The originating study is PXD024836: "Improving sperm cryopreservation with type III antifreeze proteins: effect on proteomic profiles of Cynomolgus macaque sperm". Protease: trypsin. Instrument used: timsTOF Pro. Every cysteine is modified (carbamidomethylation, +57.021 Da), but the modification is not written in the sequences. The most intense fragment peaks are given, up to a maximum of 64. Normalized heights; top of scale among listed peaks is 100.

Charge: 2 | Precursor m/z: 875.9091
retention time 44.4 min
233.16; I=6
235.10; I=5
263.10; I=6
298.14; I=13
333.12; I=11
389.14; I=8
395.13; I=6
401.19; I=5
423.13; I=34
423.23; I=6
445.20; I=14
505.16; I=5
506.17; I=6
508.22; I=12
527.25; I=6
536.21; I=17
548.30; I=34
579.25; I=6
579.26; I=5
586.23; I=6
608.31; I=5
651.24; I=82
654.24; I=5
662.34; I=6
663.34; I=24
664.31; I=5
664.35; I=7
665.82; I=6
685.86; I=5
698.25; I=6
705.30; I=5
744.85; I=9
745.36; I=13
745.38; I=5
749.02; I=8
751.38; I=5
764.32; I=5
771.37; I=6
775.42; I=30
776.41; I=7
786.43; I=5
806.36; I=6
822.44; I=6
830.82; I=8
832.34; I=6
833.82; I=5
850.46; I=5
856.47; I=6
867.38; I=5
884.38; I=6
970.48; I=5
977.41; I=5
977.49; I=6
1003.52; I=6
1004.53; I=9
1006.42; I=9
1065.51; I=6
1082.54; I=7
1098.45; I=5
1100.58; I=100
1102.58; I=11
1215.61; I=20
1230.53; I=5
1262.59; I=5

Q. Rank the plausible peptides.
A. FDCLDPEVLNSQVSK
Assignment confidence: confident, 99%
Competing matches: -

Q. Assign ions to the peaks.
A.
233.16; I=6 [?]
235.10; I=5 [?]
263.10; I=6 [b2+]
298.14; I=13 [?]
333.12; I=11 [?]
389.14; I=8 [?]
395.13; I=6 [a3+]
401.19; I=5 [?]
423.13; I=34 [b3+]
423.23; I=6 [?]
445.20; I=14 [?]
505.16; I=5 [?]
506.17; I=6 [?]
508.22; I=12 [a4+]
527.25; I=6 [?]
536.21; I=17 [b4+]
548.30; I=34 [y5+]
579.25; I=6 [?]
579.26; I=5 [?]
586.23; I=6 [?]
608.31; I=5 [y11++]
651.24; I=82 [b5+]
654.24; I=5 [?]
662.34; I=6 [y6+]
663.34; I=24 [?]
664.31; I=5 [?]
664.35; I=7 [?]
665.82; I=6 [?]
685.86; I=5 [?]
698.25; I=6 [?]
705.30; I=5 [?]
744.85; I=9 [y13++]
745.36; I=13 [y13++ M+1]
745.38; I=5 [?]
749.02; I=8 [?]
751.38; I=5 [?]
764.32; I=5 [?]
771.37; I=6 [?]
775.42; I=30 [y7+]
776.41; I=7 [?]
786.43; I=5 [?]
806.36; I=6 [?]
822.44; I=6 [?]
830.82; I=8 [?]
832.34; I=6 [?]
833.82; I=5 [?]
850.46; I=5 [?]
856.47; I=6 [y8-H2O+]
867.38; I=5 [?]
884.38; I=6 [?]
970.48; I=5 [?]
977.41; I=5 [?]
977.49; I=6 [?]
1003.52; I=6 [y9+]
1004.53; I=9 [?]
1006.42; I=9 [?]
1065.51; I=6 [?]
1082.54; I=7 [?]
1098.45; I=5 [?]
1100.58; I=100 [y10+]
1102.58; I=11 [?]
1215.61; I=20 [y11+]
1230.53; I=5 [?]
1262.59; I=5 [?]

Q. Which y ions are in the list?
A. y5, y6, y7, y9, y10, y11 and y13.

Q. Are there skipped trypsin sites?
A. None.